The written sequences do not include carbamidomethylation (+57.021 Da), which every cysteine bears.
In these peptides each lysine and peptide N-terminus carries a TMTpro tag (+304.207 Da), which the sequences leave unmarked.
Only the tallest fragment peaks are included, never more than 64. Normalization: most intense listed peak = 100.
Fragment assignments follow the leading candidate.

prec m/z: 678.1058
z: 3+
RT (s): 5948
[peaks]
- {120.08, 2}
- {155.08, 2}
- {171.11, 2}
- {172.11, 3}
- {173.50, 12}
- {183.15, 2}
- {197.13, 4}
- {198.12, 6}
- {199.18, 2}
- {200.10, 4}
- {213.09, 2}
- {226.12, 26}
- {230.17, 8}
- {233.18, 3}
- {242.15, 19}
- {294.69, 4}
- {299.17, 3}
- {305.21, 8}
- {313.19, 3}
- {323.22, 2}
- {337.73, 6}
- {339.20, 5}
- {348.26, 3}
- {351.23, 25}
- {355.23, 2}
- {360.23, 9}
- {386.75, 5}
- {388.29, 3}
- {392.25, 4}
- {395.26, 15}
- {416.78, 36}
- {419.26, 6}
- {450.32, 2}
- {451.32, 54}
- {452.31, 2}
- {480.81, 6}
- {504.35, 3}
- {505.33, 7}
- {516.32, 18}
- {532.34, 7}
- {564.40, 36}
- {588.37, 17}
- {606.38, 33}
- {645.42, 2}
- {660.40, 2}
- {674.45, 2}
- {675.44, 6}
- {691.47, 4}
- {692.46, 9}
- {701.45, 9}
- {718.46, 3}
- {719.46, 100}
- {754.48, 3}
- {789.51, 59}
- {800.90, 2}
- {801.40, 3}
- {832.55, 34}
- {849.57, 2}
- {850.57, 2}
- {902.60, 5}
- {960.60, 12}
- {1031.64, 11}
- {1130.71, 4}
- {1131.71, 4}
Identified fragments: 719.46 is b4, 789.51 is y4, 451.32 is y1, 564.40 is y2, 832.55 is b5, 606.38 is b3, 226.12 is internal PQ, 242.15 is internal LQ, 588.37 is b3-H2O, 395.26 is y4²⁺, 960.60 is b6, 1031.64 is b7, 692.46 is y3, 701.45 is b4-H2O, 305.21 is tag ion, 505.33 is b2, 675.44 is y3-NH3, 198.12 is internal PQ-CO, 339.20 is internal LPQ, 902.60 is y5, 386.75 is y4-NH3²⁺, 1131.71 is b8 iso1, 691.47 is a4, 200.10 is internal QA, 392.25 is b1, 1130.71 is b8, 299.17 is internal QAV, 172.11 is internal QA-CO, 313.19 is internal LQA, 674.45 is y3-H2O, 355.23 is internal LLQ, 171.11 is internal AV
Assignment: SLTLLQAVLPQIK
Confidence: 99%
Matched intensity: 73%
Cleavages seen: 12 of 12
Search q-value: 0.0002
Residues whose order the peaks leave open: none

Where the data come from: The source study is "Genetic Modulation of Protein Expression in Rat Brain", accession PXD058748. Species: Rattus norvegicus. Recorded for this sample: material: whole brain. Digestion of the proteins employed trypsin. The fragmentation method was HCD, and the measurements were made on Orbitrap Fusion.